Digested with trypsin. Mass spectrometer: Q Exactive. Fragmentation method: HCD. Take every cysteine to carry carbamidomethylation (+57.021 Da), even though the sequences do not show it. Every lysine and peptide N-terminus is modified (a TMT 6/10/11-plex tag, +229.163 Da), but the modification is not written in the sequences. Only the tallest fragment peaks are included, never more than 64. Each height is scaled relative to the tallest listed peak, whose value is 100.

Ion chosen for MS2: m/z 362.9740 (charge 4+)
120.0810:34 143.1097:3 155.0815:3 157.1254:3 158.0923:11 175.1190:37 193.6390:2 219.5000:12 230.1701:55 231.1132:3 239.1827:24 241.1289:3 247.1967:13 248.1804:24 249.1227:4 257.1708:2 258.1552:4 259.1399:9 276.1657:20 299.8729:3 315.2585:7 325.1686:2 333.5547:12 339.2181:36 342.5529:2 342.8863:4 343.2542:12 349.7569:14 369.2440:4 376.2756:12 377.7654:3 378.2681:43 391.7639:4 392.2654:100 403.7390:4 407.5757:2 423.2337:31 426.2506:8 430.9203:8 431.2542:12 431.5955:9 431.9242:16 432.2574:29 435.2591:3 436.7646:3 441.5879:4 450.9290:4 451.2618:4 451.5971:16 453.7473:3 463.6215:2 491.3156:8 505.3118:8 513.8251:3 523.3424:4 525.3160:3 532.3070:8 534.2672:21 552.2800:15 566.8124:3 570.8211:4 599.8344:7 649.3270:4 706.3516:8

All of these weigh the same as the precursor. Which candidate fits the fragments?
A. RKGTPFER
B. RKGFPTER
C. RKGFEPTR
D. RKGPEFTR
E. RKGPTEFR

Which one? D, RKGPEFTR.

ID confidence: confident, 99%
Fragment matches: 175.12 y1 +R, 276.17 y2 +T, 423.23 y3 +F, 552.28 y4 +E, 649.33 y5 +P, 325.17 y5^2+, 706.35 y6 +G, 532.31 y7^2+ +K, 193.64 b1^2+ +R, 299.87 b4^3+ +KGP, 513.83 b5^2+ +E, 342.89 b5^3+, 158.09 y1-17, 258.16 y2-18, 259.14 y2-17, 534.27 y4-18, 392.27 b3-17^2+, 505.31 b5-17^2+, 155.08 int GP, 231.11 int FT-18, 249.12 int FT, 120.08 immonium F, 230.17 cleaved tag